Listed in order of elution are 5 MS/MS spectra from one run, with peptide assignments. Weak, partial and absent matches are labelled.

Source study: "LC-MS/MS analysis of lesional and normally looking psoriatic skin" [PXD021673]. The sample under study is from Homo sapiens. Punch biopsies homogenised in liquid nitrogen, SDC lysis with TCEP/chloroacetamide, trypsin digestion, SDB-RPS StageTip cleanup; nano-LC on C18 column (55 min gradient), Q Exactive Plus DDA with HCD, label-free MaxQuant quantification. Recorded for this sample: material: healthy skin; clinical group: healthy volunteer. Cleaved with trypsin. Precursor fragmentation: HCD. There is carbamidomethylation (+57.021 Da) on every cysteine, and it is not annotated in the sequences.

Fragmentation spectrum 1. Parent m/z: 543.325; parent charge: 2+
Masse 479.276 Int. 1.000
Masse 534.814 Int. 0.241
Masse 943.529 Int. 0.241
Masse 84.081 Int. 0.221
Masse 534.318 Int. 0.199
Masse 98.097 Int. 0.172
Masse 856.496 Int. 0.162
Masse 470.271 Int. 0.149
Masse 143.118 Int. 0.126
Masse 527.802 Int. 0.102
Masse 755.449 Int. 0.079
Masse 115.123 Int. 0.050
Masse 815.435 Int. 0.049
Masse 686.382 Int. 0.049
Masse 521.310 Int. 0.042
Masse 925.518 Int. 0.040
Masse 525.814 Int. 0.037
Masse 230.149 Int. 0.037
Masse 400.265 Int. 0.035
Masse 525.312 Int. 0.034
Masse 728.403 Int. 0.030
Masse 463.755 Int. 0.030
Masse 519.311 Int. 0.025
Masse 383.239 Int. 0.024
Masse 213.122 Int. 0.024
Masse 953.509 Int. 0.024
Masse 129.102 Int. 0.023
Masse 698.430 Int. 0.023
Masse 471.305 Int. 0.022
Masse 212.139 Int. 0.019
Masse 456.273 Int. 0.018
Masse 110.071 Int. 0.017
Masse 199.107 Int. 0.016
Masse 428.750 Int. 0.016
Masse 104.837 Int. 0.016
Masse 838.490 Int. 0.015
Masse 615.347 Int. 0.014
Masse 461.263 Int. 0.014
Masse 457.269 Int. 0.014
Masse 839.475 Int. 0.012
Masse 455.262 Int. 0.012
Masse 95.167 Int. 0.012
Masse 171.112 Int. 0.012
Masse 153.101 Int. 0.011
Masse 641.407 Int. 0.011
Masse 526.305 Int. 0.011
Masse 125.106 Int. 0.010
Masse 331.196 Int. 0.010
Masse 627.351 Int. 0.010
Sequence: NISAKTAPRK, probable
Formula: C46H84N16O14
Bonds covered: 3 of 9
Order not shown by the fragments: N1-T6, P8-R9
Interpreted peaks: parent-NH3^2 at 534.81, K-NH3 immonium at 84.08, parent-H2O^2 at 534.32, b(9)^2 at 470.27, b(7) at 686.38, y(3) at 400.27, y(3)-NH3 at 383.24, y(1)-H2O at 129.10, y(4) at 471.31, b(6) at 615.35, b(9)-H2O^2 at 461.26

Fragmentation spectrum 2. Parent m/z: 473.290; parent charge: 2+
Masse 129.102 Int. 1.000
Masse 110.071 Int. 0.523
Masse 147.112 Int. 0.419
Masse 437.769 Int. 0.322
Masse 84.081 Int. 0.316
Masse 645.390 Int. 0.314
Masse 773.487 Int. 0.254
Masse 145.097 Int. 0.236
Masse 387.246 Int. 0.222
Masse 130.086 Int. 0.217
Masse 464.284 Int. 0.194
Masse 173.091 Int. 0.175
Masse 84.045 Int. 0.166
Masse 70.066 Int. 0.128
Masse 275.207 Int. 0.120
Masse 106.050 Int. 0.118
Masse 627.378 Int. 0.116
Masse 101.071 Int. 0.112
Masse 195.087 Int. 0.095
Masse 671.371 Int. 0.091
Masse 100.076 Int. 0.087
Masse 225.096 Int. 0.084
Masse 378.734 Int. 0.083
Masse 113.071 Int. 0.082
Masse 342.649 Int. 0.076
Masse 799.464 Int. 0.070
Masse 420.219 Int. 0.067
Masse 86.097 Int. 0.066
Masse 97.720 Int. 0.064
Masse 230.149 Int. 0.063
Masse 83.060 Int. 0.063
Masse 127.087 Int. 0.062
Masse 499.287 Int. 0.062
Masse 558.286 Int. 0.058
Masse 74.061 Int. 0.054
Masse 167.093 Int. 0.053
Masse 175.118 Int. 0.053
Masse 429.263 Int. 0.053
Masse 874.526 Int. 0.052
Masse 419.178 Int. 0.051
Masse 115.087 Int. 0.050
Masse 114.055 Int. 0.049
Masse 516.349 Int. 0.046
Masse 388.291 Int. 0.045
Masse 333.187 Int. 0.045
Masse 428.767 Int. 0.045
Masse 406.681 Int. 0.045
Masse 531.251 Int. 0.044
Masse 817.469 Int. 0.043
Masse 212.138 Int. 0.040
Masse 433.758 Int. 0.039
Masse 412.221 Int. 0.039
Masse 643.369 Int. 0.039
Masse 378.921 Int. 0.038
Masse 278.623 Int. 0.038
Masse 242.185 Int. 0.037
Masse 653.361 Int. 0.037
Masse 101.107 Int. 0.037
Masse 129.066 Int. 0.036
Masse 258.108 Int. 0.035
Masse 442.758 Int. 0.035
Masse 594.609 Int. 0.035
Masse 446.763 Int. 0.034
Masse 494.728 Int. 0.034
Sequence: no confident match

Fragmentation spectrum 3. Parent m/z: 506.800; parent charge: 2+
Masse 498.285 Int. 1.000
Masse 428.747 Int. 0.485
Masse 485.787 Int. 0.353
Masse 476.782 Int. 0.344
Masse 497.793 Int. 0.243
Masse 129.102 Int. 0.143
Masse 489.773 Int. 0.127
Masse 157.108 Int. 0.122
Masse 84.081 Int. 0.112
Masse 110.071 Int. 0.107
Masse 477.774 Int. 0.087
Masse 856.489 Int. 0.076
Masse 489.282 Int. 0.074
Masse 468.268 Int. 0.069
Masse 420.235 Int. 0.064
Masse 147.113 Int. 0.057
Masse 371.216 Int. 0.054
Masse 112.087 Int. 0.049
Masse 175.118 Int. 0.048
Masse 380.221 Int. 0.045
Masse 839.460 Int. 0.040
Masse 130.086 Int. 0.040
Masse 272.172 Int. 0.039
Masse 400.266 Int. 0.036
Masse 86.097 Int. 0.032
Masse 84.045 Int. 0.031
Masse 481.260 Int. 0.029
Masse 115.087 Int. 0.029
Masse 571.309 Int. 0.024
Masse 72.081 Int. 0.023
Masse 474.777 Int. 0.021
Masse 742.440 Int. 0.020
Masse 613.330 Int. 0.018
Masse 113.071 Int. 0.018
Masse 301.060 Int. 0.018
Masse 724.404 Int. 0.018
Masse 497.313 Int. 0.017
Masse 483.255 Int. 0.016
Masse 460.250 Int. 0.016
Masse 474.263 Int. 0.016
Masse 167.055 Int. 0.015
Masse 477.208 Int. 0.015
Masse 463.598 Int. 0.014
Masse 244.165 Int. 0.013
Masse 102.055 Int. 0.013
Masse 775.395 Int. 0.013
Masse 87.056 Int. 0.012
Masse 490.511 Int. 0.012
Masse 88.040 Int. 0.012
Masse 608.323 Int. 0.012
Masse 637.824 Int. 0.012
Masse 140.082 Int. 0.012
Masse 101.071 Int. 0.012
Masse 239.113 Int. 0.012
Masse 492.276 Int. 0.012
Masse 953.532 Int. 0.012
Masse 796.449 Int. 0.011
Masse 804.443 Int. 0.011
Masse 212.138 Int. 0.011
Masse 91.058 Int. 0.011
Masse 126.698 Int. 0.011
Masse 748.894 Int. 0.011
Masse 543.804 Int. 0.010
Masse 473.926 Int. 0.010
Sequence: RNWRKPR, probable
Formula: C44H73N19O9
Bonds covered: 5 of 6
Order not shown by the fragments: W3-R4
Interpreted peaks: parent-NH3^2 at 498.29, y(6)^2 at 428.75, parent-H2O^2 at 497.79, y(1)-H2O at 157.11, K-NH3 immonium at 84.08, y(6) at 856.49, y(6)-NH3^2 at 420.24, b(5)^2 at 371.22, R-NH3 immonium at 112.09, y(1) at 175.12, y(6)-NH3 at 839.46, y(2) at 272.17, y(3) at 400.27, y(5) at 742.44, b(4) at 613.33, b(5)-NH3 at 724.40, N immonium at 87.06

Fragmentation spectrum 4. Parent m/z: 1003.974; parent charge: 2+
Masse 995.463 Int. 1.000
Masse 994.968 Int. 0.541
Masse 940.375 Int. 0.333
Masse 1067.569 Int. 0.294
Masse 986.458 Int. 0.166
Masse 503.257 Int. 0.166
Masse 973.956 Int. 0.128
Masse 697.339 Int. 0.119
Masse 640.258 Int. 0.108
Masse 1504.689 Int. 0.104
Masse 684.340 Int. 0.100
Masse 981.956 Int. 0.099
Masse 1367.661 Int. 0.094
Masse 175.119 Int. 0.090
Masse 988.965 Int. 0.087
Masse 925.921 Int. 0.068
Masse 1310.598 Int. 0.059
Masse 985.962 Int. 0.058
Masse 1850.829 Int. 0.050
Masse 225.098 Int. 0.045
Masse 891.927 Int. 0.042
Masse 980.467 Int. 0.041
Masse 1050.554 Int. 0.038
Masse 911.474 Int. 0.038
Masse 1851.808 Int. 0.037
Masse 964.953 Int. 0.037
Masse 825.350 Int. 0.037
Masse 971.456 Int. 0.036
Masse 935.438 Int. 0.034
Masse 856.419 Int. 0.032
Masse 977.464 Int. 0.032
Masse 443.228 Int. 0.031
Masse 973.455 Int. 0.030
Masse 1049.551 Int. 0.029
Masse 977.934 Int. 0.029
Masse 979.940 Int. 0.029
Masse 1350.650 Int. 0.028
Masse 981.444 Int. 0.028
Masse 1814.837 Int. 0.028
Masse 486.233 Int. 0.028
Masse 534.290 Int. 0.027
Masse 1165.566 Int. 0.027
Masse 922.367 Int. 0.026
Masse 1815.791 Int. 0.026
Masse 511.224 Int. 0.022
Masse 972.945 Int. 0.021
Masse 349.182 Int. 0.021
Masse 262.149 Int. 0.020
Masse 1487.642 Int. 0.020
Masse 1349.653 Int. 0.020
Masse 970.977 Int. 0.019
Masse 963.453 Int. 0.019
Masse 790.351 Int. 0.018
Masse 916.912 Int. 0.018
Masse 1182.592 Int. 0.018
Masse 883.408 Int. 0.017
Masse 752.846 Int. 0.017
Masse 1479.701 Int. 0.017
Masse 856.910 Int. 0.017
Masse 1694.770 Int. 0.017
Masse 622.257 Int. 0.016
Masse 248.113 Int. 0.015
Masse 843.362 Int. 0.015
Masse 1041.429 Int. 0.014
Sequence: HSASQEGQDTIRGHPGSSR, confident
Formula: C79H127N31O31
Bonds covered: 13 of 18
Order not shown by the fragments: S4-Q5, G7-Q8, I11-R12, G13-H14, P15-G16
Interpreted peaks: parent-NH3^2 at 995.46, parent-H2O^2 at 994.97, b(9) at 940.38, y(10) at 1067.57, y(5) at 503.26, y(7) at 697.34, b(6) at 640.26, b(14) at 1504.69, y(13)^2 at 684.34, y(13) at 1367.66, y(1) at 175.12, b(12) at 1310.60, b(2) at 225.10, y(17)^2 at 891.93, y(10)-NH3 at 1050.55, b(8) at 825.35, y(18)^2 at 935.44, y(16)^2 at 856.42, y(10)-H2O at 1049.55, y(13)-NH3 at 1350.65, b(18)-H2O at 1814.84, y(5)-NH3 at 486.23, y(10)^2 at 534.29, y(11)-NH3 at 1165.57, b(9)-H2O at 922.37, b(18)-NH3 at 1815.79, b(5) at 511.22, y(3) at 349.18, y(2) at 262.15, b(14)-NH3 at 1487.64, y(13)-H2O at 1349.65, b(18)^2 at 916.91, y(11) at 1182.59, y(17)-NH3^2 at 883.41, b(14)^2 at 752.85, y(14)-NH3 at 1479.70, y(16)-NH3 at 1694.77, b(6)-H2O at 622.26, b(10) at 1041.43

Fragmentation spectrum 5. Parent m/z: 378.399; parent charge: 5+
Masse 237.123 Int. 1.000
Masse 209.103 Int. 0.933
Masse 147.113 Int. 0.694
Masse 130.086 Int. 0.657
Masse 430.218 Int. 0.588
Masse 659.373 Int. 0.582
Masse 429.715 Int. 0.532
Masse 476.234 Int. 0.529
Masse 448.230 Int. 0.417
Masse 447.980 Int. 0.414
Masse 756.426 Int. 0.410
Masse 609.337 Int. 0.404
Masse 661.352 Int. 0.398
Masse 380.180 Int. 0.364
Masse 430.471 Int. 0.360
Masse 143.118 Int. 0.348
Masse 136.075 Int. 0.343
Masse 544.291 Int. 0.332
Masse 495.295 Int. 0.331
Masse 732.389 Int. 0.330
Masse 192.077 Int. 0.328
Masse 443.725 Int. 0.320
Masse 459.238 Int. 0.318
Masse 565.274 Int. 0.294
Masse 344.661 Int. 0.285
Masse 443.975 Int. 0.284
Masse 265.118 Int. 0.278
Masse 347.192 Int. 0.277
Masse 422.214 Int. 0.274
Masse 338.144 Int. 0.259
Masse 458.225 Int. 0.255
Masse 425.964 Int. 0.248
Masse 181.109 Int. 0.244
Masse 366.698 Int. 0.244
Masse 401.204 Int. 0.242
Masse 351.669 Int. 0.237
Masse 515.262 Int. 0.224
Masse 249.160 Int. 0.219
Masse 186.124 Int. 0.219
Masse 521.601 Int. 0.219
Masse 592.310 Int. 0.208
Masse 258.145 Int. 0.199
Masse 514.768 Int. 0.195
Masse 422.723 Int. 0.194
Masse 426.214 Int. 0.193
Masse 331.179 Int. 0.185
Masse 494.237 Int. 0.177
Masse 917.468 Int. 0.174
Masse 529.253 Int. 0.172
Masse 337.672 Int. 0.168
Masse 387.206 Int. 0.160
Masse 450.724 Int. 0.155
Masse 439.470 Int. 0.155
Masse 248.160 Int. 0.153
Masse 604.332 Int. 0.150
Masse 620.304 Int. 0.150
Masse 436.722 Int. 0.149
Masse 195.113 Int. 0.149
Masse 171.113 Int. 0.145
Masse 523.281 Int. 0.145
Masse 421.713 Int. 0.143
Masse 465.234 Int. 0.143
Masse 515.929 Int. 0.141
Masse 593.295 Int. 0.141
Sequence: VAHEINHGIGQAGKEAEK, confident
Formula: C80H130N26O27
Bonds covered: 11 of 17
Order not shown by the fragments: V1-A2, H3-H7, A16-E17
Interpreted peaks: y(1) at 147.11, y(1)-NH3 at 130.09, b(8)^2 iso1 at 430.22, b(8)^2 at 429.72, y(4) at 476.23, y(6) at 661.35, a(2) at 143.12, y(11)^2 at 544.29, y(7) at 732.39, y(9)^2 at 459.24, y(3) at 347.19, y(8)-NH3^2 at 422.21, internal-AHE at 338.14, y(4)-H2O at 458.23, y(7)^2 at 366.70, b(7)^2 at 401.20, y(2)-H2O at 258.15, b(10)^2 at 514.77, y(6)^2 at 331.18, internal-HEIN at 494.24, y(9) at 917.47, y(9)-NH3^2 at 450.72, y(5) at 604.33, b(2) at 171.11